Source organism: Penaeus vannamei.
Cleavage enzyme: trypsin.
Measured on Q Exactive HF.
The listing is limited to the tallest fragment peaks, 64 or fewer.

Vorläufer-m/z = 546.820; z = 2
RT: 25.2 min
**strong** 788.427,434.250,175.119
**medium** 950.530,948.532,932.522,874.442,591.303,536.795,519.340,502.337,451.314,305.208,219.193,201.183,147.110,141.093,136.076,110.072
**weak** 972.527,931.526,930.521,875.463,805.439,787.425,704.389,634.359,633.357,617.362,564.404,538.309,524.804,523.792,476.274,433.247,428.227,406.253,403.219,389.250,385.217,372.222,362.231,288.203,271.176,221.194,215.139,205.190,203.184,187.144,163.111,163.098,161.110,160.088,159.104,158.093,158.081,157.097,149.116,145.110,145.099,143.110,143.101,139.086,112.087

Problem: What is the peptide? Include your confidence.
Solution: (+304.21)-GNDITLR 99%

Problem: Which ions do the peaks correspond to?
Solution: y1 = 175.119; b3 = 591.303; y4 = 502.337; b5 = 805.439; b4 = 704.389; b1 = 362.231; b5-H2O = 787.425; y1-NH3 = 158.093; y2-NH3 = 271.176; prec-NH3^2 = 538.309; Imm-R-NH3 = 112.087; y2 = 288.203; y3-NH3 = 372.222; y3 = 389.250; b2 = 476.274; y5 = 617.362

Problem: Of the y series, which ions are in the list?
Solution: y1, y2, y3, y4 and y5.

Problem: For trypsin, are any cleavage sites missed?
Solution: Zero missed sites.

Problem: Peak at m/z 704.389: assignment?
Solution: Peak m/z 704.389 -> b4: the first 4 residues (GNDI), charge 1+.